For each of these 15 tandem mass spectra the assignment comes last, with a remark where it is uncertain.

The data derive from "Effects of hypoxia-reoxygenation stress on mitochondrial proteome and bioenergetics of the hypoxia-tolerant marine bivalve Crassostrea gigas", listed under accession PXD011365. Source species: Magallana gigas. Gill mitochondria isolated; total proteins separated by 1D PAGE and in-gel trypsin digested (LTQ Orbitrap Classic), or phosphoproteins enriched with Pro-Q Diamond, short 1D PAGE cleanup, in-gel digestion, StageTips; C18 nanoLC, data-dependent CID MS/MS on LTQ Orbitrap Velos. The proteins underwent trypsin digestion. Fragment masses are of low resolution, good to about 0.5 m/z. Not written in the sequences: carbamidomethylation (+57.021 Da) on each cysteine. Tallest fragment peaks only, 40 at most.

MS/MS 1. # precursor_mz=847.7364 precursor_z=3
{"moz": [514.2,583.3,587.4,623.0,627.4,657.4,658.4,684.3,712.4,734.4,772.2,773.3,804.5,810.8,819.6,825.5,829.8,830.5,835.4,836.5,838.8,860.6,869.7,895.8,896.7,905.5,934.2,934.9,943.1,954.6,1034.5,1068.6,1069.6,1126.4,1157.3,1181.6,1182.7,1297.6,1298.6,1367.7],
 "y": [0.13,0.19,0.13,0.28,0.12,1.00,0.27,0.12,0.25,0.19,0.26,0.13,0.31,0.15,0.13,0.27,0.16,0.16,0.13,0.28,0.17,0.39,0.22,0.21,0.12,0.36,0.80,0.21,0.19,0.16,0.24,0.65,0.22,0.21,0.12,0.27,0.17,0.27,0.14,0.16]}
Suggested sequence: CILAEFDYNGNPLETFPIDQGK [0.90]
Precursor mass error: -0.8 ppm | Order taken from the database: C1-E5, D7-N11, P12-L13, P17-K22
Assignments: 587.4 -> b5, 623.0 -> y11 2+, 657.4 -> y6, 658.4 -> y6 isotope, 734.4 -> b6, 804.5 -> y7, 860.6 -> b15-H2O 2+, 869.7 -> b15 2+, 905.5 -> y8, 934.2 -> b16-H2O 2+, 943.1 -> b16 2+, 1034.5 -> y9, 1297.6 -> b11, 1298.6 -> b11 isotope

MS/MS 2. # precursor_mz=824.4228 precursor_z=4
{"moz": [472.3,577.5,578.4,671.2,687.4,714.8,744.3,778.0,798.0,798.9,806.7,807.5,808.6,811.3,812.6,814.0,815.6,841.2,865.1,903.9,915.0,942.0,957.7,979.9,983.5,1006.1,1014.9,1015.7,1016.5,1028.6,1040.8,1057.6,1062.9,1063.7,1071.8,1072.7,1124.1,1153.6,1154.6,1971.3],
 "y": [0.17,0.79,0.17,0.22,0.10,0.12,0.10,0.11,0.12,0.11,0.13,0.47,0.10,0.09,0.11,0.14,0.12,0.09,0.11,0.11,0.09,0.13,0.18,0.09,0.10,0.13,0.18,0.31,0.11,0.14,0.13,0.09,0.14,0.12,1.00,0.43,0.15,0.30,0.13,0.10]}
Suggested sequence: QRDDLLAGIDEFLDQVTVLPPGEWDPSIR [0.90]
Precursor mass error: +1.6 ppm | Order taken from the database: Q1-A7, G8-F12, D14-V16, T17-V18, P20-D25, P26-R29
Assignments: 472.3 -> y4, 577.5 -> y10 2+, 687.4 -> b12 2+, 744.3 -> b13 2+, 812.6 -> b7, 915.0 -> b16 2+, 1006.1 -> b18-H2O 2+, 1014.9 -> b18 2+, 1062.9 -> b19-H2O 2+ or b19-NH3 2+, 1071.8 -> b19 2+, 1153.6 -> y10, 1154.6 -> y10 isotope

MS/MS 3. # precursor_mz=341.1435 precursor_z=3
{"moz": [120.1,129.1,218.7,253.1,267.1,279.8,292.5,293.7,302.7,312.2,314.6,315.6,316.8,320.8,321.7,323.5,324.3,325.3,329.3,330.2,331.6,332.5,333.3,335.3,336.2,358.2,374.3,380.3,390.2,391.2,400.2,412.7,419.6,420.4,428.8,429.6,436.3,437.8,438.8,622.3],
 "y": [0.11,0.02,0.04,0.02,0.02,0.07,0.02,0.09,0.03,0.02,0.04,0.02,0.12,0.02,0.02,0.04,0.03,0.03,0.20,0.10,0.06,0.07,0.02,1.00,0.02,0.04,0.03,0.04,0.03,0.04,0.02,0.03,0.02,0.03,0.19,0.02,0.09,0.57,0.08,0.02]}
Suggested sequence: FDHGETCR [0.99]
Precursor mass error: +0.3 ppm | Order taken from the database: G4-E5, T6-R8
Assignments: 120.1 -> immonium F, 293.7 -> b5 2+, 380.3 -> y6 2+, 400.2 -> b3, 428.8 -> y7-H2O 2+, 436.3 -> y3, 437.8 -> y7 2+, 622.3 -> y5

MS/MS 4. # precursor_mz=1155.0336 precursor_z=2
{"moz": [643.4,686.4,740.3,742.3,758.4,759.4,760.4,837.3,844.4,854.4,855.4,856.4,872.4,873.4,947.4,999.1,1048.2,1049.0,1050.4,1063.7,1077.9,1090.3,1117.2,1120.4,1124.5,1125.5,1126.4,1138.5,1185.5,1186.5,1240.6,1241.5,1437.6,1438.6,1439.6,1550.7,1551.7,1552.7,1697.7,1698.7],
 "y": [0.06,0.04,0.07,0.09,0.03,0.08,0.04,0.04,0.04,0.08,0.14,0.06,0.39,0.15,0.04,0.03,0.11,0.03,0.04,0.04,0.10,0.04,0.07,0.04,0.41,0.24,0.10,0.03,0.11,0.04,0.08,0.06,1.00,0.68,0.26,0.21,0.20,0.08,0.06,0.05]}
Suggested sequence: ADDNPVFLPTDPPYTWMMAK [0.90]
Precursor mass error: -0.8 ppm | Order taken from the database: A1-N4, P5-V6, P9-D11, P12-K20
Assignments: 742.3 -> b7-NH3, 759.4 -> b7, 760.4 -> b7 isotope, 844.4 -> a8, 854.4 -> b8-H2O, 855.4 -> b8-NH3, 856.4 -> b8-NH3 isotope, 872.4 -> b8, 873.4 -> b8 isotope, 947.4 -> y16 2+, 1124.5 -> y9, 1125.5 -> y9 isotope, 1185.5 -> b11, 1186.5 -> b11 isotope, 1437.6 -> y12, 1438.6 -> y12 isotope, 1550.7 -> y13, 1551.7 -> y13 isotope, 1697.7 -> y14, 1698.7 -> y14 isotope

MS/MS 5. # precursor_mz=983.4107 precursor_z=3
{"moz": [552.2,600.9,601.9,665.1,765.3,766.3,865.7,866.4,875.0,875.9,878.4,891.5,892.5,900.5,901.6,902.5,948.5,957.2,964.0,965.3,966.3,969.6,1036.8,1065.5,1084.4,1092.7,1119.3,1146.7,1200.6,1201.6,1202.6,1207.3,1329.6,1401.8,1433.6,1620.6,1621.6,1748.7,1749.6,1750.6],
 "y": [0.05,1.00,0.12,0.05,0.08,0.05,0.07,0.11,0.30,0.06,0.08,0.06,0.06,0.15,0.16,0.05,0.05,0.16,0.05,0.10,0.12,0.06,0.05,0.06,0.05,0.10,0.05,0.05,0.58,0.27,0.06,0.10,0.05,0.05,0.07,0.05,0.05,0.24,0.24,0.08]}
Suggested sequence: KPDDWDDEMDGEWEPPQIDNPEYK [0.90]
Precursor mass error: -0.9 ppm | Order taken from the database: K1-E12, P16-Q17, D19-N20, P21-K24
Assignments: 552.2 -> y9 2+, 600.9 -> y10 2+, 765.3 -> y6, 766.3 -> y6 isotope, 875.0 -> b14 2+, 878.4 -> y7, 1092.7 -> b18 2+, 1200.6 -> y10, 1201.6 -> y10 isotope, 1207.3 -> b20 2+, 1329.6 -> y11, 1433.6 -> b12, 1748.7 -> b14, 1749.6 -> b14 isotope

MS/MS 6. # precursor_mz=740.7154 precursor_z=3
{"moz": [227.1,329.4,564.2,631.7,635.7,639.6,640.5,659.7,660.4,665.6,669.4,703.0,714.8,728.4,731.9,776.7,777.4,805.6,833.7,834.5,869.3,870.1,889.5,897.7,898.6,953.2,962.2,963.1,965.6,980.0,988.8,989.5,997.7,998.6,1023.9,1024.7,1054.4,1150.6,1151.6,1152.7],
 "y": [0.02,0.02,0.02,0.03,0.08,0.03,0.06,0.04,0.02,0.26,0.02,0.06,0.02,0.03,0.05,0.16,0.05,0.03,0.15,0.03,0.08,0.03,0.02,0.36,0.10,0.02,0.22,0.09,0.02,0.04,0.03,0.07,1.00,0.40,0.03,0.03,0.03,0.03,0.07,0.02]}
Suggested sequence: IIAEGANGPTTM[Oxidation]GADKIFLER [0.99]
Precursor mass error: -0.6 ppm | Order taken from the database: G8-D15, K16-I17, F18-E20
Assignments: 227.1 -> b2, 564.2 -> y4, 660.4 -> y5-NH3, 665.6 -> y19 3+, 669.4 -> b7, 776.7 -> y14 2+, 805.6 -> y6, 833.7 -> y15 2+, 869.3 -> y16 2+, 897.7 -> y17 2+, 962.2 -> y18 2+, 997.7 -> y19 2+, 1023.9 -> b20 2+, 1054.4 -> y20 2+

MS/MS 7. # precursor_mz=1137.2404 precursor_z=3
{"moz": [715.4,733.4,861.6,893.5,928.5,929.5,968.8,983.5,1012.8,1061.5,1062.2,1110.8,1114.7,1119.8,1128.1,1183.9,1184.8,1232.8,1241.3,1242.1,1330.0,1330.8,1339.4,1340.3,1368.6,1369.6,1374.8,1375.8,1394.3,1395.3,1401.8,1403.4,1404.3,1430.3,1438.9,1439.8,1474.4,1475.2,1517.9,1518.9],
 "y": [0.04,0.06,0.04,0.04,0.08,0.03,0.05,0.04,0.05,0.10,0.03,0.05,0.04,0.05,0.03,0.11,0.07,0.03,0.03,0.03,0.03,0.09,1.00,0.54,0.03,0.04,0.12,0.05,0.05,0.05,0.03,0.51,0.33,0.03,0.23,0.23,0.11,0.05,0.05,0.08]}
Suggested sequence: DIFSAAGAPVDWEDVDVTPVKGPDGNFRLPPK [0.90]
Precursor mass error: +0.1 ppm | Order taken from the database: D1-I2, P9-V10, W12-D14, V15-D16, V17-D24, G25-K32
Assignments: 715.4 -> b8-H2O, 733.4 -> b8, 861.6 -> y16 2+, 928.5 -> y8, 968.8 -> y18 2+, 1061.5 -> y30 3+, 1183.9 -> y21 2+, 1241.3 -> y22 2+, 1339.4 -> y24 2+, 1374.8 -> y25 2+, 1403.4 -> y26 2+, 1438.9 -> y27 2+, 1474.4 -> y28 2+, 1517.9 -> y29 2+

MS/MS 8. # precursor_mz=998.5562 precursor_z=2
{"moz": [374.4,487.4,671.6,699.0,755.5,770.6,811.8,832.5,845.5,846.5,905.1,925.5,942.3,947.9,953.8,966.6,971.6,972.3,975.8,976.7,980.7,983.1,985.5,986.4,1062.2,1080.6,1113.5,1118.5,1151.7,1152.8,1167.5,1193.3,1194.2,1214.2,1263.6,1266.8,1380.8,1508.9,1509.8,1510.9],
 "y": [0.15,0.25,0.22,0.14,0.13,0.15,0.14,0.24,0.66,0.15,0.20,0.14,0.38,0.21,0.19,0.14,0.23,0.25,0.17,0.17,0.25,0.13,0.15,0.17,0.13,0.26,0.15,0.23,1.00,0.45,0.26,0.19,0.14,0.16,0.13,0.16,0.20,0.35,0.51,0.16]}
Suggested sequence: IPIYENDPGNIVALLNIK [0.99]
Precursor mass error: -3.1 ppm | Order taken from the database: I1-Y4, P8-N10, A13-L15, N16-K18
Assignments: 374.4 -> y3, 487.4 -> y4 or b4, 671.6 -> y6, 755.5 -> y14 2+, 770.6 -> y7, 845.5 -> b7, 846.5 -> b7 isotope, 925.5 -> b8-NH3, 942.3 -> y17 2+ or b8, 980.7 -> y9-NH3, 1113.5 -> b10, 1151.7 -> y11, 1152.8 -> y11 isotope, 1266.8 -> y12, 1380.8 -> y13, 1509.8 -> y14, 1510.9 -> y14 isotope

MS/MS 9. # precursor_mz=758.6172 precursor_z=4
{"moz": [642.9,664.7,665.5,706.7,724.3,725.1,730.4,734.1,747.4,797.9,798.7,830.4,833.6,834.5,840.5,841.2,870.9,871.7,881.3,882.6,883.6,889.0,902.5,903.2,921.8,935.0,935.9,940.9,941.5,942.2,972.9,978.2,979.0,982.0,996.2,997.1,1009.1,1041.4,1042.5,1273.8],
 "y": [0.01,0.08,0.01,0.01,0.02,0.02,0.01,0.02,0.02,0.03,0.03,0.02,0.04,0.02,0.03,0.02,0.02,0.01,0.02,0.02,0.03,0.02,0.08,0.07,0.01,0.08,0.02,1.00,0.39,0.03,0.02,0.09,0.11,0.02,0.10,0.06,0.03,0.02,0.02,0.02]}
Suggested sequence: VLNGEYDHIPEVAFYMVGHIEEVDQK [0.99]
Precursor mass error: -1.2 ppm | Order taken from the database: G4-I9, P10-V12, F14-I20, E21-K26
Assignments: 747.4 -> y6, 797.9 -> y13 2+, 833.6 -> y14 2+, 902.5 -> y23 3+, 940.9 -> y24 3+, 978.2 -> y25 3+, 996.2 -> y17 2+, 1009.1 -> b18-H2O 2+

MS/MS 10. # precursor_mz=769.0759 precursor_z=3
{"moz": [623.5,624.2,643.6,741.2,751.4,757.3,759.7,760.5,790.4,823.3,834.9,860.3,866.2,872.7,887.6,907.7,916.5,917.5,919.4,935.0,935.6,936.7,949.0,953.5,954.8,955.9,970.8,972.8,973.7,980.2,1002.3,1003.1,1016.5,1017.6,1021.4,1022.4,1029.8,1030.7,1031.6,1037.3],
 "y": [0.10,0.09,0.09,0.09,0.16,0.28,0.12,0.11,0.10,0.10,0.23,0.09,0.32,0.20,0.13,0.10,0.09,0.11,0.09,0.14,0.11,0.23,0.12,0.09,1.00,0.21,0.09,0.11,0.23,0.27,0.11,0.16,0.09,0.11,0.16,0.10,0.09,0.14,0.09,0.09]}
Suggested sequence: no confident match

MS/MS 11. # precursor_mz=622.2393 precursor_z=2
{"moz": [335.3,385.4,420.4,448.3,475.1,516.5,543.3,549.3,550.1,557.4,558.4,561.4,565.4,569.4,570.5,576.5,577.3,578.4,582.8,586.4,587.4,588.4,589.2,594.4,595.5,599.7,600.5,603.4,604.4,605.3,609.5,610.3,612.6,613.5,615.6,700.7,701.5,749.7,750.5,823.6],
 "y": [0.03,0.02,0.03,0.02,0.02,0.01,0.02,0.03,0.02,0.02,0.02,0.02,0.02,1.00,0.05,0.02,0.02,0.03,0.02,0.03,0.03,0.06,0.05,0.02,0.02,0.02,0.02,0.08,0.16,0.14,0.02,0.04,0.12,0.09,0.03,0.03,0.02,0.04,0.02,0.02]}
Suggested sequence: not identified

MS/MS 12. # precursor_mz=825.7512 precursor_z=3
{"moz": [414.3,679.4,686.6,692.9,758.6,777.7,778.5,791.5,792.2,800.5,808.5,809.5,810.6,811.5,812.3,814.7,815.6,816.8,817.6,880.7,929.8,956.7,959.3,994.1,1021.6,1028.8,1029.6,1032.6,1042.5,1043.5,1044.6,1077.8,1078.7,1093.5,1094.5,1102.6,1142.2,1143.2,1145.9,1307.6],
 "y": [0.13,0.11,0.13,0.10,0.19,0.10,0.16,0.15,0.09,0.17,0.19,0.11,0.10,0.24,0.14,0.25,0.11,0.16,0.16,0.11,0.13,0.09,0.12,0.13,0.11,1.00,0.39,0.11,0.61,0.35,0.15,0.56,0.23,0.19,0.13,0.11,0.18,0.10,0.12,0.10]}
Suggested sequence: unknown

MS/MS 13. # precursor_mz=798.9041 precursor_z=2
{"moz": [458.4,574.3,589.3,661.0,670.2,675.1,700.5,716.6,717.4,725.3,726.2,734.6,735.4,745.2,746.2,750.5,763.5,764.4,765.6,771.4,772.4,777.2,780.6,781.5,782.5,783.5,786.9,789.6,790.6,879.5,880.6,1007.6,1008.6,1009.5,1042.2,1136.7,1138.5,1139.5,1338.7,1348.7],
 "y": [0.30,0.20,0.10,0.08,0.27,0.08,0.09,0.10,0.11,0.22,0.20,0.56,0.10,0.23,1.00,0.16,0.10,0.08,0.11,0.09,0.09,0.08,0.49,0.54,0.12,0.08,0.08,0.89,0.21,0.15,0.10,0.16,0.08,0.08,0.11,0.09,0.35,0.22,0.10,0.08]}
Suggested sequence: no reliable match

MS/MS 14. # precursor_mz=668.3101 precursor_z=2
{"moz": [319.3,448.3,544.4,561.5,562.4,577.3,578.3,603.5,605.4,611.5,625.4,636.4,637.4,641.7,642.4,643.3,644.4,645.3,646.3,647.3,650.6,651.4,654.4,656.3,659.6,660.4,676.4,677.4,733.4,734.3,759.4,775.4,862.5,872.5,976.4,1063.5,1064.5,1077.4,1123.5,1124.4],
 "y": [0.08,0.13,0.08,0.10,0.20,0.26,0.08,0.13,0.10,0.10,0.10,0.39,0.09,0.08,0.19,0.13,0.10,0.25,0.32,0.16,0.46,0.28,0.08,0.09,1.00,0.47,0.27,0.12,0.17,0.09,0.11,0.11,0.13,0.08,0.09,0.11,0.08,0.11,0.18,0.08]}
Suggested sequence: none found

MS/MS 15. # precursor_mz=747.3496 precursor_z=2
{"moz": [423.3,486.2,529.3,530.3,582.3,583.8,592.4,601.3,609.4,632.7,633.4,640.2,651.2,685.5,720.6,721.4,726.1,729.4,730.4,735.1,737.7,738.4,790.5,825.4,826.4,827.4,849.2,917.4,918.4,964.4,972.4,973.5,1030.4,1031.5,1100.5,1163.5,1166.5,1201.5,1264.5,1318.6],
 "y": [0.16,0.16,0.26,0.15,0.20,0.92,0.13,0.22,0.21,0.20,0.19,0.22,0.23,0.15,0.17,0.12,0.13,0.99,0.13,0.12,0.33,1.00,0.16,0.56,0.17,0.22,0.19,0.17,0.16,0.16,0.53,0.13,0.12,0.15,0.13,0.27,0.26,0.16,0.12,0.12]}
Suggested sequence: unassigned